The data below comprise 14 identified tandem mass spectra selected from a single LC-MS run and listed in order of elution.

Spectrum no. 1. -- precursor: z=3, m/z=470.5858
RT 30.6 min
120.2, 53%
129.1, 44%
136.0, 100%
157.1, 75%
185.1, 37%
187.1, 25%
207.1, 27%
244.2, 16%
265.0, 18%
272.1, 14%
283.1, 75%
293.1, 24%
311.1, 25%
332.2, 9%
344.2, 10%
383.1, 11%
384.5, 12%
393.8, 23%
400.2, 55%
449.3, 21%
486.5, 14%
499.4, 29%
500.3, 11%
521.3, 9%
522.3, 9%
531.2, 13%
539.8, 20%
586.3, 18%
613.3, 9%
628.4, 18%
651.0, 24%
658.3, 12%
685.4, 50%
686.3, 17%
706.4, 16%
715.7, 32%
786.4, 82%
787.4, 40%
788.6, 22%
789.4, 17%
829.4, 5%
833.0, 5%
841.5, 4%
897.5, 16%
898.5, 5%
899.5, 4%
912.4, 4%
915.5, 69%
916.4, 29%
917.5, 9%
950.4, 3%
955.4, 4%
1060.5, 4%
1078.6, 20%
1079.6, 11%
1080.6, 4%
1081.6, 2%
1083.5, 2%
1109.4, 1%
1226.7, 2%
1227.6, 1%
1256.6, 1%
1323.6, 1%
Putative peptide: LAFYETGEVPRK, 99%
Mass error: +0.4 ppm; Residues the ladder does not order: L1-A2, P10-K12
Fragment matches:
| m/z | ion |
|---|---|
| 136.0 | immonium Y |
| 786.4 | y7 |
| 157.1 | a2 |
| 915.5 | y8 |
| 400.2 | y3 |
| 120.2 | immonium F |
| 685.4 | y6 |
| 129.1 | y1-H2O |
| 787.4 | y7 iso1 |
| 185.1 | b2 |
| 499.4 | y4 |
| 916.4 | y8 iso1 |
| 393.8 | y7²⁺ |
| 449.3 | y8-H2O²⁺ |
| 539.8 | y9²⁺ |
| 1078.6 | y9 |
| 628.4 | y5 |
| 686.3 | y6 iso1 |
| 897.5 | y8-H2O |
| 500.3 | y4 iso1 |
| 1079.6 | y9 iso1 |
| 613.3 | y10²⁺ |
| 332.2 | b3 |
| 898.5 | y8-H2O iso1 |
| 1060.5 | y9-H2O |

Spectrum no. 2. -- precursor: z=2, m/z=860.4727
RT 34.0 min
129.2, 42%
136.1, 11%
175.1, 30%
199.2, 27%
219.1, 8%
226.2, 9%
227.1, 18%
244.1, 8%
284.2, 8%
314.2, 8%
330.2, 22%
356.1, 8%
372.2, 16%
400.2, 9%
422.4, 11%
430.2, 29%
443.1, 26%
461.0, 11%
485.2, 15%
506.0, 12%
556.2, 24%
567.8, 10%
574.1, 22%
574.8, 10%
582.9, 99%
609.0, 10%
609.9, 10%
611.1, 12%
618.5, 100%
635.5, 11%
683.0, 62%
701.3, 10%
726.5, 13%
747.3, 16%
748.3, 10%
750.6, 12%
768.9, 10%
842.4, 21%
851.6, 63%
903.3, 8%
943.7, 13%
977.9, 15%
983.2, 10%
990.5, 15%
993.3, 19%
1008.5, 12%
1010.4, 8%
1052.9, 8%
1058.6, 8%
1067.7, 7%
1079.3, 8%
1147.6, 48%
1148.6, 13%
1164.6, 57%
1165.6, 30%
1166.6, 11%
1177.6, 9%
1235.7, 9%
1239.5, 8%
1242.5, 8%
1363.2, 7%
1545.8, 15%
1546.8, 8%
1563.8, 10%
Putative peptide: IIEEAPGPGISPEVRR, 99%
Mass error: -0.4 ppm; Residues the ladder does not order: P8-E13, V14-R15
Fragment matches:
| m/z | ion |
|---|---|
| 618.5 | y12²⁺ |
| 582.9 | y11²⁺ |
| 851.6 | precursor-H2O²⁺ |
| 683.0 | y13²⁺ |
| 1164.6 | y11 |
| 1147.6 | y11-NH3 |
| 175.1 | y1 |
| 1165.6 | y11 iso1 |
| 430.2 | y3 |
| 199.2 | a2 |
| 556.2 | b5 |
| 227.1 | b2 |
| 747.3 | y14²⁺ |
| 485.2 | b4 |
| 1545.8 | b15 |
| 1148.6 | y11-NH3 iso1 |
| 726.5 | y6-NH3 |
| 506.0 | y9²⁺ |
| 1235.7 | y12 |
| 314.2 | y2-NH3 |
| 1010.4 | y9 |
| 356.1 | b3 |
| 1546.8 | b15 iso1 |
| 1067.7 | y10 |

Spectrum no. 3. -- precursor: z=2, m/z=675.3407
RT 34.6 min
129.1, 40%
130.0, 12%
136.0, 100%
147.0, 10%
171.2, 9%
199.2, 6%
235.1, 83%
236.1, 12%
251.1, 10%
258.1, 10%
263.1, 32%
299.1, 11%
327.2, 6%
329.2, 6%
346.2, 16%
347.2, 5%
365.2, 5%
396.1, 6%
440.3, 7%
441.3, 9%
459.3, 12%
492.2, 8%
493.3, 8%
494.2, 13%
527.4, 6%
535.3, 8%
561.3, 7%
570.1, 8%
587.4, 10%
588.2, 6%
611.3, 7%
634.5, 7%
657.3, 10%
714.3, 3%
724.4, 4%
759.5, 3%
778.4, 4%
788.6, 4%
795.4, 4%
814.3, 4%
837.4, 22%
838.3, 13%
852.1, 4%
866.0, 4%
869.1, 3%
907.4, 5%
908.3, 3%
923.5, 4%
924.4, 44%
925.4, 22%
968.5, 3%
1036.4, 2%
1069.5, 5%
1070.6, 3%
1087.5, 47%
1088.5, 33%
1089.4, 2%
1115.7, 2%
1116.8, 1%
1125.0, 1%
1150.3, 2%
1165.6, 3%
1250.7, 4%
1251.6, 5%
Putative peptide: VYYSYSQLAQK, 99%
Mass error: +0.4 ppm; Residues the ladder does not order: V1-Y2, Y5-S6, A9-Q10
Fragment matches:
| m/z | ion |
|---|---|
| 136.0 | immonium Y |
| 235.1 | a2 |
| 1087.5 | y9 |
| 924.4 | y8 |
| 129.1 | y1-H2O |
| 1088.5 | y9 iso1 |
| 263.1 | b2 |
| 837.4 | y7 |
| 925.4 | y8 iso1 |
| 346.2 | y3 |
| 838.3 | y7 iso1 |
| 459.3 | y4 |
| 258.1 | y2-NH3 |
| 147.0 | y1 |
| 587.4 | y5 |
| 657.3 | y6-NH3 |
| 441.3 | y4-H2O |
| 329.2 | y3-NH3 |
| 1069.5 | y9-H2O |
| 907.4 | y8-NH3 |
| 908.3 | y8-NH3 iso1 |

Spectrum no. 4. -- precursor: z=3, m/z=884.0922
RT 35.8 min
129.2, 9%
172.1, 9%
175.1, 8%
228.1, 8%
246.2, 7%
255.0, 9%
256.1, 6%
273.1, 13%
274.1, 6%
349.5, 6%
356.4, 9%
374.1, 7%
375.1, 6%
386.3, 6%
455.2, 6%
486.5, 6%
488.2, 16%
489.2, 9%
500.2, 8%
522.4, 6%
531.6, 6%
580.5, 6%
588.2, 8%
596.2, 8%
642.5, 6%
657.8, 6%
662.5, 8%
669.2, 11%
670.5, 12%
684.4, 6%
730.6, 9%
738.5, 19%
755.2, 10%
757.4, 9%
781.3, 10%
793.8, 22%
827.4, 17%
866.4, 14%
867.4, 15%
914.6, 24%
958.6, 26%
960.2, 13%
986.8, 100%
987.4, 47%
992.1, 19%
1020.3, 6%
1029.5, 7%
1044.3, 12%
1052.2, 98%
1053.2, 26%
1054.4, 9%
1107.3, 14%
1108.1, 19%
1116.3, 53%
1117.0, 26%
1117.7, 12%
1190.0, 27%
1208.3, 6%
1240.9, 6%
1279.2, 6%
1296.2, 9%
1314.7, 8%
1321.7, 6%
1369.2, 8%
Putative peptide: GNTFQMGSSSTHTRPTGSNVDSLLR, 99%
Mass error: -0.7 ppm; Residues the ladder does not order: G1-N2, G7-S8, T11-T13, R14-D21, S22-L24
Fragment matches:
| m/z | ion |
|---|---|
| 986.8 | y19²⁺ |
| 1052.2 | y20²⁺ |
| 1116.3 | y21²⁺ |
| 1190.0 | y22²⁺ |
| 1117.0 | b22-NH3²⁺ or b22-H2O²⁺ |
| 914.6 | y17²⁺ |
| 827.4 | y15²⁺ |
| 488.2 | y4 |
| 273.1 | b3 |
| 669.2 | b13²⁺ |
| 255.0 | b3-H2O |
| 172.1 | b2 |
| 1314.7 | y12 |
| 175.1 | y1 |
| 657.8 | y12²⁺ |
| 684.4 | y6-H2O |

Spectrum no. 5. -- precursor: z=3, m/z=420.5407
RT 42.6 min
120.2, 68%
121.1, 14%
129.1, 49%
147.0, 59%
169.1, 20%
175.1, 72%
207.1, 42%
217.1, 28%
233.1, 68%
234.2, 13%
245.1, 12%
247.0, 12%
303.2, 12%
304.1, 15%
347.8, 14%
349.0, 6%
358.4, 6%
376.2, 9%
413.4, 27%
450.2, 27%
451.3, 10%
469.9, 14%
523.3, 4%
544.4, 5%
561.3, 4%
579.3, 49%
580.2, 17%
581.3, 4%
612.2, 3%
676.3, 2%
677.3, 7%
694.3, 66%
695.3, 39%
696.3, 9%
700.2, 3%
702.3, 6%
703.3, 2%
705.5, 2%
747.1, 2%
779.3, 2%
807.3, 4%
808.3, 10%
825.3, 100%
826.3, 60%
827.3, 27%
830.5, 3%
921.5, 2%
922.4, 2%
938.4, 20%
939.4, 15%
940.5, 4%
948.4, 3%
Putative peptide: SSFIMDEFKR, 99%
Mass error: -1.1 ppm; Residues the ladder does not order: S1-F3, K9-R10
Fragment matches:
| m/z | ion |
|---|---|
| 825.3 | y6 |
| 175.1 | y1 or b2 |
| 120.2 | immonium F |
| 694.3 | y5 |
| 826.3 | y6 iso1 |
| 147.0 | a2 |
| 579.3 | y4 |
| 695.3 | y5 iso1 |
| 450.2 | y3 |
| 413.4 | y6²⁺ |
| 938.4 | y7 |
| 580.2 | y4 iso1 |
| 304.1 | b3-H2O |
| 347.8 | y5²⁺ |
| 469.9 | y7²⁺ |
| 303.2 | y2 |
| 451.3 | y3 iso1 |
| 808.3 | y6-NH3 |
| 677.3 | y5-NH3 |
| 561.3 | y4-H2O |
| 807.3 | y6-H2O |
| 676.3 | y5-H2O |

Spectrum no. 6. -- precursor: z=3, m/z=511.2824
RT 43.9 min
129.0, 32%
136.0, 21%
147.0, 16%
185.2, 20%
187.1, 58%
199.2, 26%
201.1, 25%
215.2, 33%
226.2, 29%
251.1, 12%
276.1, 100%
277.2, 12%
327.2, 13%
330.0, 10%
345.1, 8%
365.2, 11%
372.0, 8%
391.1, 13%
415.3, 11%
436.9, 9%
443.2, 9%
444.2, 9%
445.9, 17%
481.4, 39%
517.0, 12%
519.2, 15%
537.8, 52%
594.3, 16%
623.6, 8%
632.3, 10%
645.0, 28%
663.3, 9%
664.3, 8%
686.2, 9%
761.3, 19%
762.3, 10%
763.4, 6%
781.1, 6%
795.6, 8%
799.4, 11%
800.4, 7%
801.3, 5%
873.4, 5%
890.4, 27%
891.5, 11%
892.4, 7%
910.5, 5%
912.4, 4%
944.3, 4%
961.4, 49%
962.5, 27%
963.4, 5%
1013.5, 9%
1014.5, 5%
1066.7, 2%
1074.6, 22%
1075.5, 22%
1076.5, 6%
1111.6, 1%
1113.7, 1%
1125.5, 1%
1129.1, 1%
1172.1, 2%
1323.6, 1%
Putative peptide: GSVTIIAEEIKDTR, 99%
Mass error: +0.0 ppm; Residues the ladder does not order: G1-V3, T13-R14
Fragment matches:
| m/z | ion |
|---|---|
| 276.1 | y2 |
| 537.8 | y9²⁺ |
| 961.4 | y8 |
| 481.4 | y8²⁺ |
| 645.0 | y11²⁺ |
| 962.5 | y8 iso1 |
| 890.4 | y7 |
| 1074.6 | y9 |
| 761.3 | y6 |
| 445.9 | y7²⁺ |
| 594.3 | y10²⁺ |
| 519.2 | y4 |
| 327.2 | b4-H2O |
| 391.1 | y3 |
| 891.5 | y7 iso1 |
| 632.3 | y5 |
| 762.3 | y6 iso1 |
| 1013.5 | b10 |
| 345.1 | b4 |
| 1014.5 | b10 iso1 |
| 873.4 | y7-NH3 |
| 944.3 | y8-NH3 |

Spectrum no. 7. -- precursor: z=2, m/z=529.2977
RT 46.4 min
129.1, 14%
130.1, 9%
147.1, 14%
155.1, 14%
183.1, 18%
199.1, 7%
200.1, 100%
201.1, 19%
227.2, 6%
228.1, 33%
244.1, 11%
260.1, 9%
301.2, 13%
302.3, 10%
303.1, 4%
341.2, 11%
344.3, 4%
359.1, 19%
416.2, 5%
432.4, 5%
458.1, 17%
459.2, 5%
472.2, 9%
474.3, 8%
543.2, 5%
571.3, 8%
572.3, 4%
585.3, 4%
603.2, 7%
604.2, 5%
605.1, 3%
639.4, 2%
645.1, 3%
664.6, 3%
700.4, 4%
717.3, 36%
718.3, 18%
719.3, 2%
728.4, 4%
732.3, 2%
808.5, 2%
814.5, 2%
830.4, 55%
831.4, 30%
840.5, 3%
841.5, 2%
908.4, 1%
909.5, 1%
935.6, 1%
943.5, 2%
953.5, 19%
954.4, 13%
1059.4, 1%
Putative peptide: NLINEDVLK, 99%
Mass error: -0.6 ppm; Species: Xenopus laevis; Residues the ladder does not order: D6-V7
Fragment matches:
| m/z | ion |
|---|---|
| 200.1 | a2 |
| 830.4 | y7 |
| 717.3 | y6 |
| 228.1 | b2 |
| 831.4 | y7 iso1 |
| 359.1 | y3 or y6²⁺ |
| 718.3 | y6 iso1 |
| 147.1 | y1 |
| 129.1 | y1-H2O |
| 341.2 | b3 |
| 260.1 | y2 |
| 472.2 | y8²⁺ |
| 474.3 | y4 |
| 603.2 | y5 |
| 700.4 | y6-NH3 |
| 585.3 | y5-H2O |
| 943.5 | y8 |

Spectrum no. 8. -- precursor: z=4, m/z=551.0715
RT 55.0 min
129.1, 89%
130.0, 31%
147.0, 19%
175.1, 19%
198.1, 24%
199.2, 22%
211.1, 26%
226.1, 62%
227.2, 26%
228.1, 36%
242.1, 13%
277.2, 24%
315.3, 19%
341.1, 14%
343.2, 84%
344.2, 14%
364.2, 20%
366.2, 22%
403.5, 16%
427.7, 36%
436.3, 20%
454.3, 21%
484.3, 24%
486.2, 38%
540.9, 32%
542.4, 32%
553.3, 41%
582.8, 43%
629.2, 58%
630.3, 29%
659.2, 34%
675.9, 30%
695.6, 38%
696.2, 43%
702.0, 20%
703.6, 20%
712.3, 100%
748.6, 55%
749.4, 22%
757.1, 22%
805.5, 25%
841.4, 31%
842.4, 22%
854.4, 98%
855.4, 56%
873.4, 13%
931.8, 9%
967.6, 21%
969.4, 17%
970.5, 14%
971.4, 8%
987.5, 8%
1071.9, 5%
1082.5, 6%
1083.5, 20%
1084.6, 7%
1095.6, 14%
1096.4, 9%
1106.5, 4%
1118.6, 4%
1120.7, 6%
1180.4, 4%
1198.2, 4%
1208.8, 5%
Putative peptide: VQIDHISSLIKLPKPEVER, 99%
Mass error: -0.5 ppm; Residues the ladder does not order: V1-Q2, S7-L9, P13-K14, P15-E18
Fragment matches:
| m/z | ion |
|---|---|
| 854.4 | y7 |
| 629.2 | y5 |
| 855.4 | y7 iso1 |
| 748.6 | y13²⁺ |
| 582.8 | y15³⁺ |
| 228.1 | b2 |
| 427.7 | y7²⁺ |
| 630.3 | y5 iso1 |
| 211.1 | b2-NH3 |
| 805.5 | y14²⁺ |
| 484.3 | y8²⁺ |
| 366.2 | y9³⁺ |
| 967.6 | y8 |
| 175.1 | y1 |
| 315.3 | y5²⁺ |
| 1095.6 | y9 |
| 341.1 | b3 |
| 873.4 | y15²⁺ |
| 1096.4 | y9 iso1 |
| 987.5 | y17²⁺ |
| 1208.8 | y10 |
| 1106.5 | b10 |

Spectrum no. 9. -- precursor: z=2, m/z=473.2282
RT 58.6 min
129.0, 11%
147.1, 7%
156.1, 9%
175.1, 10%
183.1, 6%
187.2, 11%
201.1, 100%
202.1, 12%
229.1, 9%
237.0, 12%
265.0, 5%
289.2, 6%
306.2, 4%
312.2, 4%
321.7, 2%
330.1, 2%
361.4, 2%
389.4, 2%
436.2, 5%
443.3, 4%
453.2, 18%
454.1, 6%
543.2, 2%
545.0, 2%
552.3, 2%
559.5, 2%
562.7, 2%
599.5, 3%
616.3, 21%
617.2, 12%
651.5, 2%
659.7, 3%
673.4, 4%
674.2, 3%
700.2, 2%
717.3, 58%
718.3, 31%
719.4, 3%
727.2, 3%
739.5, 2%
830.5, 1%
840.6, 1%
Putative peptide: DITYFMR, 99%
Mass error: -0.8 ppm; Species: Xenopus laevis; Residues the ladder does not order: D1-I2
Fragment matches:
| m/z | ion |
|---|---|
| 201.1 | a2 |
| 717.3 | y5 |
| 718.3 | y5 iso1 |
| 616.3 | y4 |
| 453.2 | y3 |
| 175.1 | y1 |
| 229.1 | b2 |
| 289.2 | y2-NH3 |
| 454.1 | y3 iso1 |
| 436.2 | y3-NH3 |
| 306.2 | y2 |
| 312.2 | b3-H2O |
| 700.2 | y5-NH3 |
| 330.1 | b3 |

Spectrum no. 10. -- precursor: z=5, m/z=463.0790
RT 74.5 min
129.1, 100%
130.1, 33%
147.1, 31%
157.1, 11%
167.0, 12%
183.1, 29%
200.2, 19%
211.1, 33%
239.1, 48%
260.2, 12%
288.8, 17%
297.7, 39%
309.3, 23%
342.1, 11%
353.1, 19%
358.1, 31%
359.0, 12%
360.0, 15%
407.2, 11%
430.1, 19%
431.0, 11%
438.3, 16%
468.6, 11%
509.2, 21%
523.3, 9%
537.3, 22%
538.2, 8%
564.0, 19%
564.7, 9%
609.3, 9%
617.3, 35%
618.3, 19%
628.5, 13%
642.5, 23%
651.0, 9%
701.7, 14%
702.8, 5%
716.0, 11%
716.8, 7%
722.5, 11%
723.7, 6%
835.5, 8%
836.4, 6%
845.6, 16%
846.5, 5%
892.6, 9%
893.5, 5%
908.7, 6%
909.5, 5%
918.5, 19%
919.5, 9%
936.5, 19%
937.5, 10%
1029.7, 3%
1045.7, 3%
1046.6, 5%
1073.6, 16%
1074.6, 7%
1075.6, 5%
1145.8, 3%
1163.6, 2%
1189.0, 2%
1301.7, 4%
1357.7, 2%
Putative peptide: GVTHNIPLLREIITHPLFIK, 90%
Mass error: +0.4 ppm; Species: Xenopus laevis; Residues the ladder does not order: G1-V2, T3-N5, P7-H15, P16-L17
Fragment matches:
| m/z | ion |
|---|---|
| 129.1 | a2 or y1-H2O |
| 617.3 | y5 |
| 147.1 | y1 |
| 309.3 | y5²⁺ |
| 509.2 | b5 |
| 845.6 | y14²⁺ |
| 260.2 | y2 |
| 157.1 | b2 |
| 407.2 | y3 |
| 722.5 | b19³⁺ |

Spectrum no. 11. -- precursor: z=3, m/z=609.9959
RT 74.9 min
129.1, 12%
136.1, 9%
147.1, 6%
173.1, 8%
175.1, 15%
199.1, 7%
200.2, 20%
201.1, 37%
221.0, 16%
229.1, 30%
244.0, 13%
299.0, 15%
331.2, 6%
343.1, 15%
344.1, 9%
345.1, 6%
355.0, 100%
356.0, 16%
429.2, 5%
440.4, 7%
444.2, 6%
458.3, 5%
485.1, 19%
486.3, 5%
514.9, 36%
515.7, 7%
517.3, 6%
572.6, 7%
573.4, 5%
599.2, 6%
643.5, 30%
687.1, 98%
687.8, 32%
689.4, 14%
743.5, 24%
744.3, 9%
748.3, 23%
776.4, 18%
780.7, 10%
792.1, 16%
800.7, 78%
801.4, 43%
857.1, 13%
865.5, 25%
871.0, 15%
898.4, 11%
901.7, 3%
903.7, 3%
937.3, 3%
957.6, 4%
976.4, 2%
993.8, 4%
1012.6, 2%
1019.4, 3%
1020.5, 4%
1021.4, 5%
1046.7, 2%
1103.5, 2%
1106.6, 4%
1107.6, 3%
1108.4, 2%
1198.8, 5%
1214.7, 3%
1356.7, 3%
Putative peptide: VENISAADIAEVVWRR, 99%
Mass error: +1.1 ppm; Residues the ladder does not order: V1-E2, I9-V13
Fragment matches:
| m/z | ion |
|---|---|
| 687.1 | y12²⁺ |
| 800.7 | y14²⁺ |
| 201.1 | a2 |
| 514.9 | y8²⁺ |
| 229.1 | b2 |
| 643.5 | y11²⁺ |
| 743.5 | y13²⁺ |
| 343.1 | b3 |
| 175.1 | y1 |
| 898.4 | y7-NH3 |
| 572.6 | y9²⁺ |
| 331.2 | y2 |
| 517.3 | y3 |
| 1214.7 | y10 |

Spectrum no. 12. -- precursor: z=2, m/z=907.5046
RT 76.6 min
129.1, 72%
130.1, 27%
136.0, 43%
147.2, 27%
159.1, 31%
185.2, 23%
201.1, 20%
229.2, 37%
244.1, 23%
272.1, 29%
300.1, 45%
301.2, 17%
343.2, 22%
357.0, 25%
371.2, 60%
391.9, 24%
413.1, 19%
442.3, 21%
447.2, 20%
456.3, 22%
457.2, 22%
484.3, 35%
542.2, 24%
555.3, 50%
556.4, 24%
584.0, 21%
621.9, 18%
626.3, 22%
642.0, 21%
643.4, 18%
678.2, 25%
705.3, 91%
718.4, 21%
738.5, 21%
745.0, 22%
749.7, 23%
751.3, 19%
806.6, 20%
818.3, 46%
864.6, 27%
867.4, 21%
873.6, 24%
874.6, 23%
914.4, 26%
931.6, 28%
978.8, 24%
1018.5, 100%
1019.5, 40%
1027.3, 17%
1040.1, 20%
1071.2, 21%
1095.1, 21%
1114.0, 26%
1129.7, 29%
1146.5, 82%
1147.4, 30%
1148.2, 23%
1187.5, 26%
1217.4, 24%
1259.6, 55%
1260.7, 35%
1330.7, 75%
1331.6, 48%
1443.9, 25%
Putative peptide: VEAAIALQSLISNQSAAK, 99%
Mass error: +0.1 ppm; Species: Xenopus laevis; Residues the ladder does not order: V1-E2, S12-A17
Fragment matches:
| m/z | ion |
|---|---|
| 1018.5 | y10 |
| 705.3 | y7 |
| 1146.5 | y11 |
| 1330.7 | y13 |
| 129.1 | y1-H2O |
| 371.2 | b4 |
| 1259.6 | y12 |
| 555.3 | b6 |
| 1331.6 | y13 iso1 |
| 818.3 | y8 |
| 300.1 | b3 |
| 1019.5 | y10 iso1 |
| 229.2 | b2 |
| 1260.7 | y12 iso1 |
| 484.3 | b5 |
| 1147.4 | y11 iso1 |
| 272.1 | a3 or y3-NH3 |
| 931.6 | y9 |
| 147.2 | y1 |
| 914.4 | y9-NH3 |
| 1443.9 | y14 |
| 556.4 | b6 iso1 |
| 456.3 | a5 |
| 343.2 | a4 |
| 201.1 | a2 or y2-NH3 |

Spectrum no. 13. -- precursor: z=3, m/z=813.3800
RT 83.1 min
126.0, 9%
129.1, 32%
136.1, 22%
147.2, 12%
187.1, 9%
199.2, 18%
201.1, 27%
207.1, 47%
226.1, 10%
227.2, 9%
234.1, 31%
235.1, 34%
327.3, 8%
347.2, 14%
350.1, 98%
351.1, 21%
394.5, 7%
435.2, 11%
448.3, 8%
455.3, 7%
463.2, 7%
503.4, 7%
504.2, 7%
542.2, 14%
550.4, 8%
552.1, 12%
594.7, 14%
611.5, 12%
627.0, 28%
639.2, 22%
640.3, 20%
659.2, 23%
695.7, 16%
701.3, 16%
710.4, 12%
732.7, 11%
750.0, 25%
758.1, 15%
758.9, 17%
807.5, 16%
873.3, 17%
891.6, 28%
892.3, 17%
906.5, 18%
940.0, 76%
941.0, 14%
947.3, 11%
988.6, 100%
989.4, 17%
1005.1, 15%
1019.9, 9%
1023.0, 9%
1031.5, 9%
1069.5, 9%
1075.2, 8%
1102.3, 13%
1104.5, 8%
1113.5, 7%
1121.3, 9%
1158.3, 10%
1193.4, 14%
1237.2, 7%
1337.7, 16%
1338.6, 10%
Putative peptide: SFDIPPPTMDPDHDYYSIISK, 99%
Mass error: +1.4 ppm; Species: Xenopus laevis; Residues the ladder does not order: S1-F2, P7-D10, P11-D14, Y16-I18
Fragment matches:
| m/z | ion |
|---|---|
| 988.6 | y8 or y17²⁺ |
| 350.1 | b3 |
| 940.0 | y16²⁺ |
| 207.1 | a2 |
| 235.1 | b2 |
| 129.1 | y1-H2O |
| 234.1 | y2 |
| 627.0 | y16³⁺ |
| 891.6 | y15²⁺ |
| 136.1 | immonium Y |
| 351.1 | b3 iso1 |
| 873.3 | y7 |
| 1337.7 | y11 |
| 807.5 | precursor-H2O³⁺ |
| 347.2 | y3 |
| 594.7 | y15³⁺ |
| 147.2 | y1 |
| 710.4 | y6 |
| 1338.6 | y11 iso1 |
| 463.2 | b4 |

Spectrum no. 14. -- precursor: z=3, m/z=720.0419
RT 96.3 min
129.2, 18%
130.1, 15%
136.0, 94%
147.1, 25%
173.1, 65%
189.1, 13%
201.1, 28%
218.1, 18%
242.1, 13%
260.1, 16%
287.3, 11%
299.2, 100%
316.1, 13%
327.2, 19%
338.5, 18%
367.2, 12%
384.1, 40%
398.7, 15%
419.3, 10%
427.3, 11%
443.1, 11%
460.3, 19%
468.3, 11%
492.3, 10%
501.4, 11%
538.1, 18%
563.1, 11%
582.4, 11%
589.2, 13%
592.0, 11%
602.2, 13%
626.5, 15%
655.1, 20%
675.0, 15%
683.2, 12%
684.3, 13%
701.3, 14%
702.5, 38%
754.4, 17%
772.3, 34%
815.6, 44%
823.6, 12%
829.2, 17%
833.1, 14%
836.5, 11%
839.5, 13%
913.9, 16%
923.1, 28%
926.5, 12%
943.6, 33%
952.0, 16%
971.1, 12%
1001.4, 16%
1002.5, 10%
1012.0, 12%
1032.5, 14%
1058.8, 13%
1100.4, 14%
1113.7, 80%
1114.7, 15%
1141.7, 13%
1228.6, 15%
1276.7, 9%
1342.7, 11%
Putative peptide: SLLGMLSDLQVYKESFEAK, 99%
Mass error: +0.5 ppm; Residues the ladder does not order: S1-L2, G4-M5, D8-L9, Y12-S15, F16-E17
Fragment matches:
| m/z | ion |
|---|---|
| 136.0 | immonium Y |
| 173.1 | a2 |
| 702.5 | b7 |
| 772.3 | y13²⁺ |
| 201.1 | b2 |
| 923.1 | y16²⁺ |
| 147.1 | y1 |
| 218.1 | y2 |
| 829.2 | y14²⁺ |
| 1001.4 | y8 |
| 1228.6 | y10 |
| 833.1 | b15²⁺ |
| 1100.4 | y9 |
| 684.3 | b7-H2O |
| 501.4 | y8²⁺ |
| 1002.5 | y8 iso1 |

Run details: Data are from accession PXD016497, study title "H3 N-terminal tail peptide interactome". The specimen is from Xenopus laevis. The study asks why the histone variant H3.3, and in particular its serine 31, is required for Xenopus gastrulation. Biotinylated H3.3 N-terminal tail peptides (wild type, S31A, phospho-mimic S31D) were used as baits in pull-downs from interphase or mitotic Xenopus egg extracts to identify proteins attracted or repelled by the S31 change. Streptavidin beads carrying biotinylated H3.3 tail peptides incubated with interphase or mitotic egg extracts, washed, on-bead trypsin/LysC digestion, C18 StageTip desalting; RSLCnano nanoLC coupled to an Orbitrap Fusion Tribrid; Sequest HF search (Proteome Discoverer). Proteins were subjected to digestion with trypsin. Fragment ions were generated by HCD. MS2 resolution: low (0.5 m/z tolerance).